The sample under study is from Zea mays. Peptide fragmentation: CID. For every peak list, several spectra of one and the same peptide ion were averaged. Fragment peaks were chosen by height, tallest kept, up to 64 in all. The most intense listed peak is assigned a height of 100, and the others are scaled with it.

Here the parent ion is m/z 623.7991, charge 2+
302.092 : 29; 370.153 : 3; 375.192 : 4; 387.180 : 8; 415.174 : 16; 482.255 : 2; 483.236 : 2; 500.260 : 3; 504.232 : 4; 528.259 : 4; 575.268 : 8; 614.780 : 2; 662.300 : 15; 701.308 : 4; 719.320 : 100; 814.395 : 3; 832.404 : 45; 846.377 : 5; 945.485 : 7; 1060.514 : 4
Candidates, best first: {"DADLLGSAEAER": 0.99}
Modified residues: none
Elemental formula: C50H83N15O22
Matched intensity: 96%
Residues the ladder does not order: D1-A2, A10-R12
Annotation: 302.09 (b3), 375.19 (y3), 387.18 (a4), 415.17 (b4), 500.26 (a5), 504.23 (y4), 528.26 (b5), 575.27 (y5), 614.78 (prec-H2O²⁺), 662.30 (y6), 701.31 (y7-H2O), 719.32 (y7), 814.40 (y8-H2O), 832.40 (y8), 945.49 (y9), 1060.51 (y10)